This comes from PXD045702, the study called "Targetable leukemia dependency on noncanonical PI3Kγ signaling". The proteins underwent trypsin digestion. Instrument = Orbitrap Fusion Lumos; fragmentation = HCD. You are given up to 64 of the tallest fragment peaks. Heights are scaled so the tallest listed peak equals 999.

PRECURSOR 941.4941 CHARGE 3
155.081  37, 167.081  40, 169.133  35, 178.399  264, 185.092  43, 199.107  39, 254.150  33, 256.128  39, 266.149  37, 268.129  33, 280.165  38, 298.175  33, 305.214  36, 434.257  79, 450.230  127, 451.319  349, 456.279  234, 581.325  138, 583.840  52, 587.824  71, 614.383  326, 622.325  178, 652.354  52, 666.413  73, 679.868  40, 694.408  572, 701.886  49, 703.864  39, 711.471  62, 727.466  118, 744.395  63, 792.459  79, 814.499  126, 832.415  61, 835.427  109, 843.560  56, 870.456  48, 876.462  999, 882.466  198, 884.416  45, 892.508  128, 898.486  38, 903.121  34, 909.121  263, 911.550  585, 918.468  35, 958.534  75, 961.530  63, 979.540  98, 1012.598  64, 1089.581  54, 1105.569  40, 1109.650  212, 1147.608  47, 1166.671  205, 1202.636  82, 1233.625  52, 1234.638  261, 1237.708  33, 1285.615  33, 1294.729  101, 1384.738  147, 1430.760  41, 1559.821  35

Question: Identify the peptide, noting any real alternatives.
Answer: [TMTpro]-EFLPTSWS[Phospho]PVGAGPTPSLYK[TMTpro] [98%]

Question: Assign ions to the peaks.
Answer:
155.081	int GP
167.081	int PS-H2O
185.092	int PS
199.107	int PT
254.150	int PVG
256.128	int GPT
280.165	int PSL-H2O
298.175	int PSL
305.214	whole tag
434.257	b1
451.319	y1
456.279	y5++
581.325	b2
583.840	y8++
614.383	y2
666.413	a3
694.408	b3
727.466	y3
814.499	y4
892.508	b5
911.550	y5
961.530	b6-H2O
979.540	b6
1012.598	y6
1109.650	y7
1147.608	b7-H2O
1166.671	y8
1234.638	b8-H3PO4
1237.708	y9
1294.729	y10
1430.760	b10-H3PO4

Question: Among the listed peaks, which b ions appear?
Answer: b1, b2, b3, b5 and b6.

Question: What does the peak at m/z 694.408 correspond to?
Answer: The peak at m/z 694.408 is b3: the first 3 residues (EFL), charge 1+.